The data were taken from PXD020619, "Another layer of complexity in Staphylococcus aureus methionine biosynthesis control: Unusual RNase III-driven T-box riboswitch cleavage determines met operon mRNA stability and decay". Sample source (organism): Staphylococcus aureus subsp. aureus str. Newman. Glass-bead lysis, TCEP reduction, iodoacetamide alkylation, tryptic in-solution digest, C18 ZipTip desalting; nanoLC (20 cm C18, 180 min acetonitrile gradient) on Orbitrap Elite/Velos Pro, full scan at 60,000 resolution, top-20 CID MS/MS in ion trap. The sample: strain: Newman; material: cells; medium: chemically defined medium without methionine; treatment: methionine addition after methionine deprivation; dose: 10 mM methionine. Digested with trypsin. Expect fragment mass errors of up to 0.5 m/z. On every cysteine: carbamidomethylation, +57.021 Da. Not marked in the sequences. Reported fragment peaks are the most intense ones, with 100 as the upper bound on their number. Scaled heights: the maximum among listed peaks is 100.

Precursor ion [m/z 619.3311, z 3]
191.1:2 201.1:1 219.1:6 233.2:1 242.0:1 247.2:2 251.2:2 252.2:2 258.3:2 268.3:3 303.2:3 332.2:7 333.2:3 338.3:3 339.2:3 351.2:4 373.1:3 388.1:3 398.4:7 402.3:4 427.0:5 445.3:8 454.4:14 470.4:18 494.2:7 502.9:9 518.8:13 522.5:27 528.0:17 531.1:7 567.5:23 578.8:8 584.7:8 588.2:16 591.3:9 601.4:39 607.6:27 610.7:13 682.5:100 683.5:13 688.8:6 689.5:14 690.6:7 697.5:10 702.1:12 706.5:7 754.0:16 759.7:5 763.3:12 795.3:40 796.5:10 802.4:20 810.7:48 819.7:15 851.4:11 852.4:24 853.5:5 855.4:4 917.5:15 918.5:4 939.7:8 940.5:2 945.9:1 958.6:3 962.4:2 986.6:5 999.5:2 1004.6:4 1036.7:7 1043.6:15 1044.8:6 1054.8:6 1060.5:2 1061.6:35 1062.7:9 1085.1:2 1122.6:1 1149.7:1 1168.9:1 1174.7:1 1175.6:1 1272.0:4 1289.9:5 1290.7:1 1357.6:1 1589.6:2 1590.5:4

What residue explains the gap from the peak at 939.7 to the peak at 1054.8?
Gap: 115.1 | Match: aspartate (D) | Residue mass: 115.0

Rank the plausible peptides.
1. FAILDEIDSGLDIDALK[Label:13C(6)15N(2)] (99%)

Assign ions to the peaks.
y2 (268.3), y4 (454.4), y5 (567.5), y6 (682.5), y7++ (398.4), y8 (852.4), y8++ (427.0), y9 (939.7), y9++ (470.4), y10 (1054.8), y10++ (528.0), y11++ (584.7), y13++ (706.5), y14++ (763.3), y15++ (819.7), b2 (219.1), b3 (332.2), b4 (445.3), b6 (689.5), b7 (802.4), b8 (917.5), b9 (1004.6), b9++ (502.9), b10 (1061.6), b11 (1174.7), b11++ (588.2), b12 (1289.9), b13++ (702.1), b14++ (759.7), b16++ (851.4), y10-H2O++ (518.8), y13-H2O++ (697.5), y14-H2O++ (754.0), y15-H2O++ (810.7), b9-H2O (986.6), b10-H2O (1043.6), b10-H2O++ (522.5), b15++ or y7 (795.3), y6 isotope (683.5), b6 isotope (690.6), y8 isotope (853.5), b8 isotope (918.5), y9 isotope (940.5), b10-H2O isotope (1044.8), b10 isotope (1062.7)